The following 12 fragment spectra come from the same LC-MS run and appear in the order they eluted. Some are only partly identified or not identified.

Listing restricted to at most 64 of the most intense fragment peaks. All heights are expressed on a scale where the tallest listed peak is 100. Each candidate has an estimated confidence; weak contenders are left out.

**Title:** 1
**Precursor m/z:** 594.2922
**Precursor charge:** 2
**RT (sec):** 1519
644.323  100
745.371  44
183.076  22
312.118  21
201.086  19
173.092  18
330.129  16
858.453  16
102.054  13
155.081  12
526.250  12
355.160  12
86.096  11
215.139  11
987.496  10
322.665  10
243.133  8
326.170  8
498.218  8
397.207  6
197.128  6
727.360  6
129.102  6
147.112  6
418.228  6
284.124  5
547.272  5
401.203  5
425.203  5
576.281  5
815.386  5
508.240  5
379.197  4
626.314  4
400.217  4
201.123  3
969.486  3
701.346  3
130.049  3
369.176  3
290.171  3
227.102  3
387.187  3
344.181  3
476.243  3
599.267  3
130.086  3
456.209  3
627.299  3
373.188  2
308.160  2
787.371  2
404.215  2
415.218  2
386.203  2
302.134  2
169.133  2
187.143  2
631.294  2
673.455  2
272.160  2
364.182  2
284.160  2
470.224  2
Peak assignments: no assignments
Top candidate: no reliable match

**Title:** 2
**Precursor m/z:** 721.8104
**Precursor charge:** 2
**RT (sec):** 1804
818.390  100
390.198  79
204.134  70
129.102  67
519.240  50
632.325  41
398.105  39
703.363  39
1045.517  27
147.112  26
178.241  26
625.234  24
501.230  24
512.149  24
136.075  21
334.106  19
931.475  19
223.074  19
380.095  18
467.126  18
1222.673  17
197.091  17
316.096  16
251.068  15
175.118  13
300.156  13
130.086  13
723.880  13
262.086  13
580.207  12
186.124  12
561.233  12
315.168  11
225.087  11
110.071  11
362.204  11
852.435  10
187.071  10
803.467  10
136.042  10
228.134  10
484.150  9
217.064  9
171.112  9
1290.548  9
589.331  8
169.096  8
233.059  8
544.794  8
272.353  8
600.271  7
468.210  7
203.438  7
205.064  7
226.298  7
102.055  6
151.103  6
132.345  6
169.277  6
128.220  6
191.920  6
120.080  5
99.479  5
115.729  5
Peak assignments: {"147.112": "y1", "204.134": "y2", "390.198": "y4", "519.240": "y5", "632.325": "y6", "703.363": "y7", "818.390": "y8", "931.475": "y9", "1045.517": "y10", "251.068": "b2", "398.105": "b3", "512.149": "b4", "625.234": "b5", "129.102": "y1-18", "130.086": "y1-17", "186.124": "y2-18", "315.168": "y3-18", "501.230": "y5-18", "233.059": "b2-18", "334.106": "b3-64", "380.095": "b3-18", "561.233": "b5-64", "136.042": "a1", "223.074": "a2", "187.071": "int DA", "228.134": "int NL", "262.086": "int M(ox)N", "300.156": "int LDA", "102.055": "immonium E"}
Top candidate: M(diox)SM(ox)NLDALEGEGK
P(correct): 90%
Chemical formula: C56H95N15O25S2; Backbone bonds with an ion: 10 of 12; Protein's organism: Prevotella intermedia

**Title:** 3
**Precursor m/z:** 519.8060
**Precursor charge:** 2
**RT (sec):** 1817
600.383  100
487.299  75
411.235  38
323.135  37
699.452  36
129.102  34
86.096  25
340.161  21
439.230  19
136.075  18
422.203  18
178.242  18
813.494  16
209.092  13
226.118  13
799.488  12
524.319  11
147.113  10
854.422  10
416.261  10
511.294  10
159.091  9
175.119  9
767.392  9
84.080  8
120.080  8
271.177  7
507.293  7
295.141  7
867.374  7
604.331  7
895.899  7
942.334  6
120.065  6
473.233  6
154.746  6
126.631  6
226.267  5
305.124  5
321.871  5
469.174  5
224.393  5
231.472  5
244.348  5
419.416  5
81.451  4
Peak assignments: {"175.119": "y1", "416.261": "y3", "487.299": "y4", "600.383": "y5", "699.452": "y6", "813.494": "y7", "226.118": "b2", "340.161": "b3", "439.230": "b4", "271.177": "y2-17", "209.092": "b2-17", "323.135": "b3-17", "422.203": "b4-17", "411.235": "a4", "511.294": "precursor-17^2", "84.080": "immonium K-17", "86.096": "immonium L/I"}
Top candidate: KN(-nh3)NVIAQLR
P(correct): 35%

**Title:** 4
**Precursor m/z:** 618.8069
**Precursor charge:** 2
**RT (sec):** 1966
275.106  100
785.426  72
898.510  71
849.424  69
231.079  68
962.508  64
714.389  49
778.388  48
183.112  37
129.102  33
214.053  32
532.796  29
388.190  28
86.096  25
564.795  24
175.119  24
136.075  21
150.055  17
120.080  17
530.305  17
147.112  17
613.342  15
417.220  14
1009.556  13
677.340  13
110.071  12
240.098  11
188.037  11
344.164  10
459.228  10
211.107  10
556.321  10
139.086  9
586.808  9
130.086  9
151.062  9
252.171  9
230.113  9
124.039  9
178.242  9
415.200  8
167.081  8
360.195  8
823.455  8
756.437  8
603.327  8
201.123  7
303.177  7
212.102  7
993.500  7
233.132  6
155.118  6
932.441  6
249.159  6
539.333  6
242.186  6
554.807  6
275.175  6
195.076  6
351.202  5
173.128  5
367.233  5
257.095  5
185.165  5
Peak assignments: {"175.119": "y1", "303.177": "y2", "417.220": "y3", "530.305": "y4", "677.340": "y5", "778.388": "y6", "849.424": "y7", "962.508": "y8", "275.106": "b2", "388.190": "b3", "459.228": "b4", "613.342": "y5-64", "714.389": "y6-64", "785.426": "y7-64", "898.510": "y8-64", "257.095": "b2-18", "360.195": "a3", "586.808": "precursor-64^2", "86.096": "immonium L/I"}
Top candidate: (ac)-TMIATM(ox)LNQR
P(correct): 85%
Chemical formula: C50H89N15O17S2; Backbone bonds with an ion: 8 of 9

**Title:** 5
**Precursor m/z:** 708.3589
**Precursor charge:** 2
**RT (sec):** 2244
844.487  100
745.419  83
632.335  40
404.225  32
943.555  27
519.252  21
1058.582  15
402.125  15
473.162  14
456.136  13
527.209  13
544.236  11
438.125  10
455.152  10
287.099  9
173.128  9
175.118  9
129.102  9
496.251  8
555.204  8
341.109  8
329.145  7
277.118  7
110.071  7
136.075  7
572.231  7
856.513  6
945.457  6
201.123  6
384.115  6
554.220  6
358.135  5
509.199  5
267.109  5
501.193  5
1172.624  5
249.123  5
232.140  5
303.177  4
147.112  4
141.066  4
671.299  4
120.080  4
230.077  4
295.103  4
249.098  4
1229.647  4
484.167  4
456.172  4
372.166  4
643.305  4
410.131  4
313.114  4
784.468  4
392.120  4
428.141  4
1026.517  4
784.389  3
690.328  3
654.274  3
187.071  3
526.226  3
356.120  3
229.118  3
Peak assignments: {"175.118": "y1", "232.140": "y2", "303.177": "y3", "404.225": "y4", "519.252": "y5", "632.335": "y6", "745.419": "y7", "844.487": "y8", "943.555": "y9", "1058.582": "y10", "1172.624": "y11", "1229.647": "y12", "187.071": "b2", "358.135": "b4", "473.162": "b5", "572.231": "b6", "671.299": "b7", "784.389": "b8", "341.109": "b4-17", "455.152": "b5-18", "456.136": "b5-17", "554.220": "b6-18", "555.204": "b6-17", "654.274": "b7-17", "544.236": "a6", "643.305": "a7", "201.123": "int ID-28", "229.118": "int ID", "230.077": "int ND", "287.099": "int N(deam)GN", "329.145": "int NDV", "402.125": "int N(deam)GND"}
Top candidate: AN(deam)GNDVVIIDTAGR
P(correct): 98%
Chemical formula: C58H98N18O23; Backbone bonds with an ion: 12 of 13; Protein's organism: Prevotella intermedia

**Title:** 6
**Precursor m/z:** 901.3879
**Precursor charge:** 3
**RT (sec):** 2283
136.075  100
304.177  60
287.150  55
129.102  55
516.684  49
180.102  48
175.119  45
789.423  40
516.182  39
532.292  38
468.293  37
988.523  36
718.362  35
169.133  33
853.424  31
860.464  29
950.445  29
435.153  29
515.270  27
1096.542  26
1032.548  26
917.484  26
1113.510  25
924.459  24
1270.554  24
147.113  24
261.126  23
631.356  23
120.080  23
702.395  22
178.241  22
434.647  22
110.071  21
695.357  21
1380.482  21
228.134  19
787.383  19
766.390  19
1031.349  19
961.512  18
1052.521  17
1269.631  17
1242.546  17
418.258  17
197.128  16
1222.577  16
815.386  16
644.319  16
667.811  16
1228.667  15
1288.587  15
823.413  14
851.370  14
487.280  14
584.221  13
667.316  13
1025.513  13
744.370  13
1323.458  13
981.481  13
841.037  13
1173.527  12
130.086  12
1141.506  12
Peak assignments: {"175.119": "y1", "532.292": "y4", "695.357": "y5", "766.390": "y6", "853.424": "y7", "924.459": "y8", "1025.513": "y9", "1096.542": "y10", "304.177": "b2", "515.270": "b4", "434.647": "b7^2", "1031.349": "b8", "516.182": "b8^2", "1323.458": "b10", "468.293": "y4-64", "631.356": "y5-64", "702.395": "y6-64", "789.423": "y7-64", "860.464": "y8-64", "961.512": "y9-64", "1032.548": "y10-64", "1228.667": "y12-64", "287.150": "b2-17", "487.280": "a4", "120.080": "immonium F", "136.075": "immonium Y", "516.684": "b8^2 13C"}
Top candidate: FRPNEGNYYESPVATASAYPLM(ox)R, carrying an iron(III) ion in place of three protons (+52.911 Da) at an undetermined site
P(correct): 85%
Competing matches: FRPNEGNYYESPVATASAYP(ox)LMR plus an iron(III) ion in place of three protons (+52.911 Da), site not determined (confidence 5%)
The site of the modification is ambiguous.
Protein's organism: Prevotella intermedia

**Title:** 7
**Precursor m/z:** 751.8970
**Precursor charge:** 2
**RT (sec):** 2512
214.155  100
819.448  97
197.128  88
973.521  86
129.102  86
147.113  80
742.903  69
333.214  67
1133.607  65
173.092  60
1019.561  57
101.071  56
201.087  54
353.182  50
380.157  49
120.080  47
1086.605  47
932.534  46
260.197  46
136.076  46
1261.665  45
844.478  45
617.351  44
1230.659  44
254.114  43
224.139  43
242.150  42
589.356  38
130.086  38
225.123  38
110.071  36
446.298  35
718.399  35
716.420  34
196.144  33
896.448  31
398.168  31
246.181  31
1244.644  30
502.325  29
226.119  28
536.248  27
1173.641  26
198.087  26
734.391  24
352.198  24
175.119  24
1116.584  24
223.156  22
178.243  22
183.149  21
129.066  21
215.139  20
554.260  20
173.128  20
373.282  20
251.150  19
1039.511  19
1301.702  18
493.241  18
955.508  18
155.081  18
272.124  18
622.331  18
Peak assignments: {"147.113": "y1", "260.197": "y2", "373.282": "y3", "502.325": "y4", "617.351": "y5", "716.420": "y6", "844.478": "y7", "973.521": "y8", "1086.605": "y9", "1173.641": "y10", "1230.659": "y11", "1301.702": "y12", "201.087": "b2", "272.124": "b3", "129.102": "y1-18", "130.086": "y1-17", "955.508": "y8-18", "254.114": "b3-18", "398.168": "b5-18", "173.092": "a2", "101.071": "immonium Q"}
Top candidate: EAAGSLEQVDEIIK via the M+1 peak
P(correct): 90%
Chemical formula: C64H108N16O25; Backbone bonds with an ion: 12 of 13; Protein's organism: Prevotella intermedia

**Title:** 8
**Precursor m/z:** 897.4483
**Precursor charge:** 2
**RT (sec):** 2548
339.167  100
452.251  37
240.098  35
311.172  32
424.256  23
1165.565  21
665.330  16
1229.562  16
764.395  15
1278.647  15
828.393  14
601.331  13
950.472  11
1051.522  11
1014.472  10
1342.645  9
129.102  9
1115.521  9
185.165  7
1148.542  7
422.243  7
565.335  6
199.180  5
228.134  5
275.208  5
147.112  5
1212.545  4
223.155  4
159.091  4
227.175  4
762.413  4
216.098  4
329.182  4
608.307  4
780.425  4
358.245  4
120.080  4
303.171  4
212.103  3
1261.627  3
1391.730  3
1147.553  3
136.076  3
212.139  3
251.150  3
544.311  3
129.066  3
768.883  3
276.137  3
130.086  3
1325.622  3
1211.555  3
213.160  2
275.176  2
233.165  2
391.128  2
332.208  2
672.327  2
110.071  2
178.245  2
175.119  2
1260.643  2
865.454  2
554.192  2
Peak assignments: {"147.112": "y1", "275.208": "y2", "422.243": "y3", "608.307": "y5", "665.330": "y6", "828.393": "y7", "1014.472": "y8", "1115.521": "y9", "1229.562": "y10", "1342.645": "y11", "240.098": "b2", "339.167": "b3", "452.251": "b4", "565.335": "b5", "780.425": "b7", "129.102": "y1-18", "130.086": "y1-17", "358.245": "y3-64", "544.311": "y5-64", "601.331": "y6-64", "764.395": "y7-64", "950.472": "y8-64", "1051.522": "y9-64", "1165.565": "y10-64", "1211.555": "y10-18", "1212.545": "y10-17", "1278.647": "y11-64", "1325.622": "y11-17", "1391.730": "y12-64", "762.413": "b7-18", "212.103": "a2", "311.172": "a3", "424.256": "a4", "865.454": "precursor-64^2", "185.165": "int VI-28", "199.180": "int II-28", "213.160": "int VI", "216.098": "int NT", "227.175": "int II", "228.134": "int QV", "276.137": "int M(ox)K", "329.182": "int INT", "391.128": "int GGEM(ox)", "136.076": "immonium Y", "159.091": "immonium W"}
Top candidate: (pyro)-EQVIINTWYGGEM(ox)KK
P(correct): 75%

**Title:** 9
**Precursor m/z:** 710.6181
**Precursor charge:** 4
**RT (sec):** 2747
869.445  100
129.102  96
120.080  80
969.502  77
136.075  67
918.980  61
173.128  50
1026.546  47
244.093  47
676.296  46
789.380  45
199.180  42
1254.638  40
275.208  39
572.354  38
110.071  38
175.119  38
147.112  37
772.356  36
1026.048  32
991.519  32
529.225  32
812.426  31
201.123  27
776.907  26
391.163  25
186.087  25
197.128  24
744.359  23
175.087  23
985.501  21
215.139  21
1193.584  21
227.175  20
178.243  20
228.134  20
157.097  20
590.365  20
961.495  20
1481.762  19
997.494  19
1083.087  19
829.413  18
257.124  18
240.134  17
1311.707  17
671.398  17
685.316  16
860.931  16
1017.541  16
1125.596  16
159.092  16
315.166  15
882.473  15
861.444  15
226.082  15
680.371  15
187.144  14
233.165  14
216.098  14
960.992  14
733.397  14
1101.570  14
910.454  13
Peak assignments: {"147.112": "y1", "275.208": "y2", "590.365": "y4", "882.473": "y6", "997.494": "y7", "1125.596": "y8", "1254.638": "y9", "1481.762": "y11", "776.907": "y12^2", "812.426": "y13^2", "869.445": "y14^2", "918.980": "y15^2", "969.502": "y16^2", "1026.048": "y17^2", "157.097": "b2", "529.225": "b5", "676.296": "b6", "789.380": "b7", "572.354": "y4-18", "860.931": "y14-17^2", "960.992": "y16-17^2", "1017.541": "y17-17^2", "772.356": "b7-17", "985.501": "b9-18", "129.102": "a2", "173.128": "int TV-28", "186.087": "int NA", "187.144": "int LT-28", "197.128": "int LT-18", "199.180": "int IL-28", "201.123": "int TV", "215.139": "int LT", "216.098": "int EN-28", "226.082": "int EN-18", "227.175": "int IL", "228.134": "int NI", "244.093": "int EN", "257.124": "int NAA", "315.166": "int TVN", "391.163": "int NEF", "120.080": "immonium F", "136.075": "immonium Y", "159.092": "immonium W", "961.495": "y16-17^2 13C", "1026.546": "y17^2 13C"}
Top candidate: VGENEFILTVNAANIEKDYEW(ox)IKK
P(correct): 75%

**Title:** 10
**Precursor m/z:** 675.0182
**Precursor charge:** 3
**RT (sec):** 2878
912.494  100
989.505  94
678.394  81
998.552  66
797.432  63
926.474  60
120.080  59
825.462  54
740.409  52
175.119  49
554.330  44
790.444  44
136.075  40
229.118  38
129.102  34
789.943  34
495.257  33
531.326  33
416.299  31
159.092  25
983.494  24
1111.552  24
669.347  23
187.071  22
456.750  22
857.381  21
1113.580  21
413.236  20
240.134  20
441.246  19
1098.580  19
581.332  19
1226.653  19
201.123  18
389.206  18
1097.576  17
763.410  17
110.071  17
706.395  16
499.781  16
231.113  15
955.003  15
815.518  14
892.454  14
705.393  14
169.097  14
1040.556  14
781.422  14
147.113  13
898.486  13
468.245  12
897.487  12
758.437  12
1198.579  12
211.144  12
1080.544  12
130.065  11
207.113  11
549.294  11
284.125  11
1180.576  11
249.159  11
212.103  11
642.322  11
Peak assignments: {"175.119": "y1", "416.299": "y3", "531.326": "y4", "678.394": "y5", "825.462": "y6", "413.236": "y6^2", "912.494": "y7", "456.750": "y7^2", "1040.556": "y8", "1097.576": "y9", "549.294": "y9^2", "642.322": "y11^2", "441.246": "b3", "554.330": "b4", "740.409": "b5", "797.432": "b6", "926.474": "b7", "983.494": "b8", "1111.552": "b9", "1198.579": "b10", "1080.544": "y9-17", "1180.576": "b10-18", "669.347": "precursor-17^3", "187.071": "int GE", "201.123": "int DI-28", "229.118": "int DI", "120.080": "immonium F", "159.092": "immonium W", "1098.580": "y9 13C"}
Top candidate: (ac)-RIELWGEGQSFFDIKR
P(correct): 60%

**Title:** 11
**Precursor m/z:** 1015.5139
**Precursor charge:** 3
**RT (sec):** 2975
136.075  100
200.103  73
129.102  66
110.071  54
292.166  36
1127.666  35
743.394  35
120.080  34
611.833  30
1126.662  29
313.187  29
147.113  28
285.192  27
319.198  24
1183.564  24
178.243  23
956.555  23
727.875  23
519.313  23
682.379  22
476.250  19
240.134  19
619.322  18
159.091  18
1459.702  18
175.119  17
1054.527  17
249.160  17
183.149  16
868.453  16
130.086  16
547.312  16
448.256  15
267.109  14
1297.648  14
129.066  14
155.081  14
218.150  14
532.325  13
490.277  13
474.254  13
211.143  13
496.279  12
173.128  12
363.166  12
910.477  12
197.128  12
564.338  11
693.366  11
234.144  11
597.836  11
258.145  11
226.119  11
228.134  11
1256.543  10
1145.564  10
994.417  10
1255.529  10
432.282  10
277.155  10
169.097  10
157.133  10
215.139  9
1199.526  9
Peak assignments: no assignments
Top candidate: no confident match

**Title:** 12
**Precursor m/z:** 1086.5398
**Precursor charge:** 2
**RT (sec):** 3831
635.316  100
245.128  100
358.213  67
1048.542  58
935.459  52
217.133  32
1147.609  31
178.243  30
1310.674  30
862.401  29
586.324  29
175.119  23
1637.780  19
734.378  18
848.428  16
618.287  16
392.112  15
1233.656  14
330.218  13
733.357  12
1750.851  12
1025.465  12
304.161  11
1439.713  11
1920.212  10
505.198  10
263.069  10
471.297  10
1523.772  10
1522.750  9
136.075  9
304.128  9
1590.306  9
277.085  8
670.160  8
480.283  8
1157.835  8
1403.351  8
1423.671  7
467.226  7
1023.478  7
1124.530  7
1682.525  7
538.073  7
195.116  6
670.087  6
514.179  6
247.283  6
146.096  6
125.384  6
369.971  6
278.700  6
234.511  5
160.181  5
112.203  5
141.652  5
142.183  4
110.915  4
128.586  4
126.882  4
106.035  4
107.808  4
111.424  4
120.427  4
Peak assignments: {"175.119": "y1", "304.161": "y2", "467.226": "y3", "635.316": "y5", "734.378": "y6", "848.428": "y7", "935.459": "y8", "1048.542": "y9", "1147.609": "y10", "1310.674": "y11", "1439.713": "y12", "245.128": "b2", "358.213": "b3", "471.297": "b4", "586.324": "b5", "733.357": "b6", "862.401": "b7", "1025.465": "b8", "1124.530": "b9", "618.287": "y5-17", "1522.750": "y13-64", "1637.780": "y14-64", "146.096": "a1", "217.133": "a2", "330.218": "a3", "263.069": "int DM(ox)", "277.085": "int M(ox)E", "392.112": "int DM(ox)E", "505.198": "int LDM(ox)E", "136.075": "immonium Y"}
Top candidate: (+26)-FALLDM(ox)EYVLSNVPAYER
P(correct): 90%
Backbone bonds with an ion: 15 of 17

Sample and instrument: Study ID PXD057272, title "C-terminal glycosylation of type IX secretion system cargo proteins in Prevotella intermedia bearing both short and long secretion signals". Origin (species): Prevotella intermedia ATCC 25611 = DSM 20706. Sample conditions: strain: ATCC 25611; medium: brain-heart infusion and tryptic soy broth with hemin, vitamin K and cysteine; time: 24 h growth. Digest: trypsin. The mass spectrometer was Orbitrap Fusion Lumos.